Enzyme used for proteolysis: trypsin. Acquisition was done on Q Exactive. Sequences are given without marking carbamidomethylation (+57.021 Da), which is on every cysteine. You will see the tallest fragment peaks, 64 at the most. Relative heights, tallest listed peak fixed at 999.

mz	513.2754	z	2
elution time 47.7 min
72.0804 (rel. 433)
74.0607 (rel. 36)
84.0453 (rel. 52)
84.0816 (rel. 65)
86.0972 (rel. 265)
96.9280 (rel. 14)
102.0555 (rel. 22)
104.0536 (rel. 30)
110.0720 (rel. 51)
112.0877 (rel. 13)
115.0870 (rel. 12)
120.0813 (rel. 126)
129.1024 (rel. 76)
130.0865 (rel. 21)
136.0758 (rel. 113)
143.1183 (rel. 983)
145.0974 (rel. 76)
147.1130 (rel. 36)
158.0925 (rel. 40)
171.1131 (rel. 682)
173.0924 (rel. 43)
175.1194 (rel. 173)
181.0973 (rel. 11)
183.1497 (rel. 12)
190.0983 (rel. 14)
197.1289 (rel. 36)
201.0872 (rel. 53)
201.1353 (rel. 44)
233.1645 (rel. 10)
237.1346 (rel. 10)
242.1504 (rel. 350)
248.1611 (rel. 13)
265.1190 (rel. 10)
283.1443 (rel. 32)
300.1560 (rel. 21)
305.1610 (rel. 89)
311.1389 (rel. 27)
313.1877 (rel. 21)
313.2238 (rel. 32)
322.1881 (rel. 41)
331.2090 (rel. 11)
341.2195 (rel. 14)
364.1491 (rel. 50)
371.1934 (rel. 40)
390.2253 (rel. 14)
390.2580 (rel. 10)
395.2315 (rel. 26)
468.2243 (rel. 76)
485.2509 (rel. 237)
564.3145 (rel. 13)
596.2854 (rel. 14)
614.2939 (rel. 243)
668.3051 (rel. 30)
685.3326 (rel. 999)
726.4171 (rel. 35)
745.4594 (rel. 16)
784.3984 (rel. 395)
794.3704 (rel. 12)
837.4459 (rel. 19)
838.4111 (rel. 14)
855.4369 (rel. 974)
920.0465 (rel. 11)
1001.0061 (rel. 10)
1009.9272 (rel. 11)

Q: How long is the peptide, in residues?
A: 9 residues.

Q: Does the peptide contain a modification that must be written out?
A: No modification to report.

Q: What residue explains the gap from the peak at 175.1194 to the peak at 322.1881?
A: Observed difference: 147.0687. Matching residue: phenylalanine (F). Residue mass: 147.0684.

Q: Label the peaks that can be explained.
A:
- 72.08: imm. V
- 84.05: imm. E-18
- 102.06: imm. E
- 112.09: imm. R-17
- 120.08: imm. F
- 136.08: imm. Y
- 143.12: a2
- 158.09: y1-17
- 171.11: b2
- 173.09: AE-28 internal
- 175.12: y1
- 201.09: AE internal
- 242.15: b3
- 283.14: YF-28 internal
- 300.16: VAE internal
- 305.16: y2-17
- 311.14: YF internal
- 313.22: a4
- 322.19: y2
- 341.22: b4
- 364.15: AEY internal
- 371.19: AVAE internal
- 468.22: y3-17
- 485.25: y3
- 596.29: y4-18
- 614.29: y4
- 668.31: y5-17
- 685.33: y5
- 784.40: y6
- 838.41: y7-17
- 855.44: y7

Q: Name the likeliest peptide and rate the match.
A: AVAVAEYFR
Estimated confidence: firm, 99%

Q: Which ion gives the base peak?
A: You are looking at y5 at m/z 685.3326, which corresponds to the last 5 residues (AEYFR), charge 1+.